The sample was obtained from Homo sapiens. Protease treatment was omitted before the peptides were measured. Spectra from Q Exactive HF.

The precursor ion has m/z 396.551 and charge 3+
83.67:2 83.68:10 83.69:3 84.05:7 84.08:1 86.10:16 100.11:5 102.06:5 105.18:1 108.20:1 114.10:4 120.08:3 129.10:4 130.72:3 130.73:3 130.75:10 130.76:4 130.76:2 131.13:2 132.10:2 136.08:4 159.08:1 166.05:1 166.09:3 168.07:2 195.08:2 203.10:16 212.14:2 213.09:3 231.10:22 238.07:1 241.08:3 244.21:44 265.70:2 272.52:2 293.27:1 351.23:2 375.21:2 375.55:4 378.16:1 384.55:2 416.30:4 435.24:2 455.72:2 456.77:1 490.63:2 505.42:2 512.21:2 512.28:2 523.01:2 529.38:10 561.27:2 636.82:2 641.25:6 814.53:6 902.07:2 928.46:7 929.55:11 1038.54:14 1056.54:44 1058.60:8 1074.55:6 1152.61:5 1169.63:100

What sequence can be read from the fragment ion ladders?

The uncharged mass of the precursor at m/z 396.551 (3+) is 1186.631 Da.

y series, read from the C-terminus, starting from water plus a proton (19.018):
y1 132.10: +113.08 = L/I
y3 416.30: +284.20 = possibly K + R (order not shown)
y4 529.38: +113.08 = L/I
y6 814.53: +285.15 = possibly E + R, or V + W (order not shown)
y7 929.55: +115.02 = D
y8 1058.60: +129.05 = E
From the last y ion to the whole peptide (MH+): 129.04 = E

Starting from a proton (1.007), the b series reads from the N-terminus:
b(n) 928.46: +927.45 = a gap of unknown composition
b(n) 1056.54: +128.08 = K
Beyond the last b ion, up to the whole peptide (MH+, less water): 113.09 = L/I

Between the cleavages of b 928.46 and y 416.30, by the precursor mass: 156.11 = R

These singly charged ions give only part of the sequence: EED[285.15]LRKL. L = Leu or Ile.

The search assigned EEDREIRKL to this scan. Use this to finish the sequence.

285.15 Da is RE, whose residues add up to 285.144.
Its calculated mass is 1186.631 Da, and the precursor gives 1186.631.

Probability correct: 99%
Ion assignments: 132.10 [y1]; 416.30 [y3]; 529.38 [y4]; 814.53 [y6]; 929.55 [y7]; 1058.60 [y8]; 928.46 [b7]; 1056.54 [b8]; 456.77 [y7-17^2+]; 241.08 [b2-18]; 512.21 [b4-18]; 641.25 [b5-18]; 455.72 [b7-18^2+]; 1038.54 [b8-18]; 102.06 [a1]; 231.10 [a2]; 84.05 [imm E-18]; 84.08 [imm K-17]; 86.10 [imm L/I]